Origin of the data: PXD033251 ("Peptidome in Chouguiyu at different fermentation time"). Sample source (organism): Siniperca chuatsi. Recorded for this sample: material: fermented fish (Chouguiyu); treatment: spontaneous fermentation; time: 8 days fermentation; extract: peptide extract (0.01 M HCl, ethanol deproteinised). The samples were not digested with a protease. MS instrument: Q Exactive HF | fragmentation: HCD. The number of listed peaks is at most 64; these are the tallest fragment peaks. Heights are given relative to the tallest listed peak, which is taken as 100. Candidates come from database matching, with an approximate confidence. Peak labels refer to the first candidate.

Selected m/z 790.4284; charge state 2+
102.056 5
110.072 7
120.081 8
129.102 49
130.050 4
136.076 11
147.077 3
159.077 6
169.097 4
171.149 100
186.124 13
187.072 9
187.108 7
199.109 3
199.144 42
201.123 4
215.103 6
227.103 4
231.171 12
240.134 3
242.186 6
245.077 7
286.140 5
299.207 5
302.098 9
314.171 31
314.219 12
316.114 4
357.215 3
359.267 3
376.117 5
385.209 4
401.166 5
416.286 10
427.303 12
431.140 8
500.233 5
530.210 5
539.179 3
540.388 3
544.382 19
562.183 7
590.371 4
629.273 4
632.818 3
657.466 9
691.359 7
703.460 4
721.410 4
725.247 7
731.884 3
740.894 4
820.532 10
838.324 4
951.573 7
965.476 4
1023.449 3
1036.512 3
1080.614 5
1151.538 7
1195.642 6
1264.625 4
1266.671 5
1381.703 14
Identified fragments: a2 (171.15), b2 (199.14), b3 (314.17), y5 (544.38), y12 (1381.70), KG internal (186.12), KGK internal (314.22), y2 (231.17), LKGK internal (427.30), immonium Y (136.08), y4 (416.29), y7 (820.53), DA internal (187.07), DAD internal (302.10), y6 (657.47), DADE internal (431.14), y8 (951.57), VD-CO internal (187.11), y12^2 (691.36), DE internal (245.08), y10 (1195.64), LK internal (242.19), VD internal (215.10), DA-CO internal (159.08), VDAD internal (401.17), y9 (1080.61), VDA internal (286.14), y11 (1266.67), LKG internal (299.21), immonium E (102.06), DEM internal (376.12), b5 (500.23), b4 (385.21), b6 (629.27), ADE internal (316.11), y13^2 (740.89), b13^2 (731.88), y3 (359.27), DEMY internal (539.18), a4 (357.22)
Match: VVDADEMYLKGKLV (0.99)
Mods: none
Elemental formula: C71H118N16O22S
Calculated mass: 1578.8327 Da
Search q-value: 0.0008
Observed mass: 1578.842 Da
Residues the ladder does not order: none